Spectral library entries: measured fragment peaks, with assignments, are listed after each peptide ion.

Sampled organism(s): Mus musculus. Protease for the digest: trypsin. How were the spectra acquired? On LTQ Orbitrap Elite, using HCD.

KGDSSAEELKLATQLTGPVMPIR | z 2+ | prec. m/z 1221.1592
770.391[100]
239.114[86]
1212.646[84] parent-NH3(2+)
1001.469[76]
1279.577[73]
1283.710[70] y12
1396.791[55] y13
1148.539[50]
1162.444[49]
178.294[49]
459.256[48]
1049.360[46]
326.146[45]
1045.511[45] b10
619.287[42]
1212.132[41] parent-H2O(2+)
384.134[41]
1524.885[35] y14
732.370[33]
1158.585[33] b11
917.419[32] b9
769.437[29] y7
556.184[27]
804.333[27] b8
402.235[27]
1293.477[26]
772.256[26]
944.449[26]
870.481[24] y8
1097.979[23]
1440.548[23]
175.119[23] y1
935.319[22]
1071.077[22] y20(2+)
1157.572[22]
1157.104[21] y22(2+)
385.256[20] y3
1206.572[20]
1229.631[20] b12
1637.972[20] y15
135.679[19]
178.274[19]
1277.608[19]
366.122[19]
1111.619[17] y10
129.102[17]
1134.446[17]
754.242[17]
1669.771[17]
1531.691[16]
675.290[16] b7
135.735[16]
195.087[16]
1506.715[15]
1140.580[14] b11-H2O
1163.468[14]
1667.801[13]
441.156[13]
1767.014[13] y16
1213.664[13]
308.135[13]
1390.689[13]
1644.781[13]
1521.735[13]
Confidence in the match: confident